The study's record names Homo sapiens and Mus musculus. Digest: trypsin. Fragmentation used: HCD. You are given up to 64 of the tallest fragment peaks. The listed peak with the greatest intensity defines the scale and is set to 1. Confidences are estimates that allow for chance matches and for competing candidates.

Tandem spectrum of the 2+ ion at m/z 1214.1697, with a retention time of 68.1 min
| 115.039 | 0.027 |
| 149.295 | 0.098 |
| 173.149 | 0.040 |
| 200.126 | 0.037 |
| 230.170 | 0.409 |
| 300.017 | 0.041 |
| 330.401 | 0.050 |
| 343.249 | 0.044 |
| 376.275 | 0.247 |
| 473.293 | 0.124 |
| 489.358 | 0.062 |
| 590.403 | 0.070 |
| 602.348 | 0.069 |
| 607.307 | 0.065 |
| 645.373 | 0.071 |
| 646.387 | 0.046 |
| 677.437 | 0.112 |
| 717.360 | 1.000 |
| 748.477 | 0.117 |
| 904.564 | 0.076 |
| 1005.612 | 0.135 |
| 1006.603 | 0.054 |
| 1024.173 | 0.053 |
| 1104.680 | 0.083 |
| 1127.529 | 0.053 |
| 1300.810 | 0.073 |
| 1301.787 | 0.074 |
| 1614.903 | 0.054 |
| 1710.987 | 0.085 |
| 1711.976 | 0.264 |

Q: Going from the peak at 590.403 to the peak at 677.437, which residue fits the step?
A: The step is 87.034; serine (S) has residue mass 87.032 and matches it.

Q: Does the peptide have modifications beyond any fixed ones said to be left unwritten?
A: Modified: yes (acetylation on the N-terminus, a TMT 6/10/11-plex tag on K3 and a TMT 6/10/11-plex tag on K19).

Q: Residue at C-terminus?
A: Lysine, i.e. K.

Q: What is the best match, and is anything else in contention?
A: [+42.0106]-SDK[+229.1629]DPPESPVVTGVASTLK[+229.1629]
Reliability: 0.99
Could also be: none close

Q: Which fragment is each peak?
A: 376.275 y1, 489.358 y2, 590.403 y3, 677.437 y4, 748.477 y5, 904.564 y7, 1005.612 y8, 1104.680 y9, 1300.810 y11, 1710.987 y15, 717.360 b4, 1127.529 b8, 473.293 int(DK[+229.1629]), 607.307 int(PPESPV), 230.170 intact tag

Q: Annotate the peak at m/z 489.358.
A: m/z 489.358 corresponds to y2, i.e. the last 2 residues (LK), charge 1+.

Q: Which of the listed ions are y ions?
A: y1, y2, y3, y4, y5, y7, y8, y9, y11 and y15.